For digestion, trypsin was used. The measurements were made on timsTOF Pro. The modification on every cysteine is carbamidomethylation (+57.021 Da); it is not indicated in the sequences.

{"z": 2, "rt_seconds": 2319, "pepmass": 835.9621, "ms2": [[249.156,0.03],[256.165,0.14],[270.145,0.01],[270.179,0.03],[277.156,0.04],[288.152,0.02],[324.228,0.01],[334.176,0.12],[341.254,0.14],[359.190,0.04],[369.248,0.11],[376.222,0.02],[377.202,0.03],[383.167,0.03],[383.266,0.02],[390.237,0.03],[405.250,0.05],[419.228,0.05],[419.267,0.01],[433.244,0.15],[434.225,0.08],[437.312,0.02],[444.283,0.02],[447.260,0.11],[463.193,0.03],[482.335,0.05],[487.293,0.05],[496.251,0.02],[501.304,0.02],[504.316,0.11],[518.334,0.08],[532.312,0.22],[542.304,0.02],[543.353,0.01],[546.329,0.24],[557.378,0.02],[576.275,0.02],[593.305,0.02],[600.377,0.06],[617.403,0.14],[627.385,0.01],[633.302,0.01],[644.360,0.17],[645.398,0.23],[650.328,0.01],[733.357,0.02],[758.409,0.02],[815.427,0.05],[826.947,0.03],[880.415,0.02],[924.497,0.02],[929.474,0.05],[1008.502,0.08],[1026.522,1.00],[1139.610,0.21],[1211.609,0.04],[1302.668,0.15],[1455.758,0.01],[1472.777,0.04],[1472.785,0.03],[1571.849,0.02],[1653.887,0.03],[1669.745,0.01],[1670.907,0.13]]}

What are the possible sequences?
VVGIYLPNGNPIGTEK, 0.99

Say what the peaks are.
256.165 [b3], 270.179 [internal VGI], 277.156 [internal IY], 334.176 [internal GIY], 341.254 [a4], 359.190 [y3-H2O], 369.248 [b4], 377.202 [y3], 383.167 [internal PNGN], 390.237 [internal IYL], 433.244 [internal VGIY], 434.225 [y4], 447.260 [internal GIYL], 487.293 [internal IYLP], 504.316 [a5], 532.312 [b5], 593.305 [internal PNGNPI], 617.403 [a6], 627.385 [b6-H2O], 644.360 [y6], 645.398 [b6], 758.409 [y7], 815.427 [y8], 826.947 [prec-H2O 2+], 929.474 [y9], 1008.502 [y10-H2O], 1026.522 [y10], 1139.610 [y11], 1302.668 [y12], 1455.758 [y14-NH3], 1472.777 [y14], 1571.849 [y15], 1670.907 [prec]

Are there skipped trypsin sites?
It has none.

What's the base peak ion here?
The signal at m/z 1026.522 corresponds to y10, namely the last 10 residues (PNGNPIGTEK), charge 1+.